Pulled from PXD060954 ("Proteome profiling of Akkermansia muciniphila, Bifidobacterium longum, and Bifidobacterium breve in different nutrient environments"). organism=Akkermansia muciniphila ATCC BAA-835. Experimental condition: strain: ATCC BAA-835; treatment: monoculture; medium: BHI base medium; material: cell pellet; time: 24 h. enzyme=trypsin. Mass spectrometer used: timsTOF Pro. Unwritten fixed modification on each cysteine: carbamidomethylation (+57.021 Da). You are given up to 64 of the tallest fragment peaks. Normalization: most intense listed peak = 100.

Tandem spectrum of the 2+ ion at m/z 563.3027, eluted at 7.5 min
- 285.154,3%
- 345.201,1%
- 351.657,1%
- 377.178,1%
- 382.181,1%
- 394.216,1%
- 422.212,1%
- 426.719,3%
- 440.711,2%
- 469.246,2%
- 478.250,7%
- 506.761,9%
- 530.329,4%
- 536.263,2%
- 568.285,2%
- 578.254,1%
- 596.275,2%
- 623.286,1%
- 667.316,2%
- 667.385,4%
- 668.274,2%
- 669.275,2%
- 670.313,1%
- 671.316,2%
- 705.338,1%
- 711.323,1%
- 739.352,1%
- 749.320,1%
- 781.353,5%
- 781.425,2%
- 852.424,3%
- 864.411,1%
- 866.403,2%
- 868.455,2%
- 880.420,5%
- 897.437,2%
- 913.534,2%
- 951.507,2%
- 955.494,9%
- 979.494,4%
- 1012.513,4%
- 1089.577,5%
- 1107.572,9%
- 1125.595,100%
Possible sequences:
- LGSSNHANVVK - 99%
Elemental formula: C47H80N16O16 | Explained intensity: 79% | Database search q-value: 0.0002 | Protein match: Small ribosomal subunit protein uS5 (rpsE, B2UQM7) | Protein positions: 124-134 | Protein's organism: Akkermansia muciniphila | Peptide ends: one end was not made by the enzyme
Matched peaks: y5 = 530.329, y6 = 667.385, y7 = 781.425, y8 = 868.455, y9 = 955.494, y9(2+) = 478.250, y10 = 1012.513, y10(2+) = 506.761, b6 = 596.275, b7 = 667.316, b8 = 781.353, b9 = 880.420, b9(2+) = 440.711, b10 = 979.494, y9-H2O(2+) = 469.246, b8-H2O(2+) = 382.181, a6 = 568.285, a9 = 852.424, parent = 1125.595, internal ANV = 285.154, internal HANV = 422.212